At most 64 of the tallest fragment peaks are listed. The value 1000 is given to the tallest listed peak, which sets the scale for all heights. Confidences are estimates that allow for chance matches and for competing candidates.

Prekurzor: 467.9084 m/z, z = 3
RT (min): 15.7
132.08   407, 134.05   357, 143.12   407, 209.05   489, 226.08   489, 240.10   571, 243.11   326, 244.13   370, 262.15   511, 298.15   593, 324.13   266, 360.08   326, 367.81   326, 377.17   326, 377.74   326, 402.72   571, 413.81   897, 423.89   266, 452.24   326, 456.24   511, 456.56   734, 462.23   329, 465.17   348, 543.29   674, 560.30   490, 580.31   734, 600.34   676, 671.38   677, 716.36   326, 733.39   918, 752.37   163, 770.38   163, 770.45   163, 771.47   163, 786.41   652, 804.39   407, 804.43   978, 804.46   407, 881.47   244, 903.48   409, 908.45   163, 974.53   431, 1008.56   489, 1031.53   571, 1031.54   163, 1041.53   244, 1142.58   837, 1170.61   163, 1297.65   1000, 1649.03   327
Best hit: NQQGAVASRIDKD [almost certain, 99%]
Modifications: none
Share of listed intensity explained: 38%
Bonds covered: 8 of 12
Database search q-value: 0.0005
From protein: dCTP deaminase (dcd, P63902)
Position in protein: 181-193
Taxon: Escherichia coli
Observed mass: 1400.703 Da
Fragment matches:
- 134.05: y1+
- 377.17: y3+
- 733.39: y6+
- 804.43: y7+
- 402.72: y7++
- 903.48: y8+
- 452.24: y8++
- 974.53: y9+
- 1031.54: y10+
- 580.31: y11++
- 243.11: b2+
- 244.13: y2-H2O+
- 716.36: y6-NH3+
- 786.41: y7-H2O+
- 1142.58: y11-NH3+
- 226.08: b2-NH3+
- 462.23: p-NH3+++

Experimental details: Cleaved with trypsin. MS/MS acquired on TripleTOF 5600.